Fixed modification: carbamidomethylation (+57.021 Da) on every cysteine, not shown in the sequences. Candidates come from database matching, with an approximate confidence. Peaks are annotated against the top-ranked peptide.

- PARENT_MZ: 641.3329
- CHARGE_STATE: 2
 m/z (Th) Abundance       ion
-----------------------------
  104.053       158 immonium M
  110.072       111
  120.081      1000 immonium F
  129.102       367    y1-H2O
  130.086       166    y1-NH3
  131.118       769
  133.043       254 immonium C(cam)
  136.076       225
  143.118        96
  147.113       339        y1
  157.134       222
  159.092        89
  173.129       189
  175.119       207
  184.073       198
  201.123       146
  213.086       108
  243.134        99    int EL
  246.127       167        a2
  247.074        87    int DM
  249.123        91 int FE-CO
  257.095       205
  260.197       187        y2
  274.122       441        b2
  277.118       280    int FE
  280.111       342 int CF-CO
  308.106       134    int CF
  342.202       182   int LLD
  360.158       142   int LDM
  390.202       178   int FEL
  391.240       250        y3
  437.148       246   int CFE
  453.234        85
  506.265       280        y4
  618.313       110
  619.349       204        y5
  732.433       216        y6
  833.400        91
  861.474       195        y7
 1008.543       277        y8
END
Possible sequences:
1. ICFELLDMLK: 99%
Mods: only the fixed ones
Monoisotopic mass: 1280.6509 Da
Precursor error: +0.3 ppm
Matched intensity: 69%
Backbone bonds with an ion: 8 of 9
Source protein: U2 snRNP component prp10 (NCU03042, Q7SDG6)
Position in protein: 972-981
Taxon: Neurospora crassa
Residues whose order the peaks leave open: I1-C2

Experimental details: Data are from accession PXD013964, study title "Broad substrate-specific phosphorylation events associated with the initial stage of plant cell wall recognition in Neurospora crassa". Species: Neurospora crassa. Proteins were proteolysed with trypsin. Note that the instrument was Q Exactive.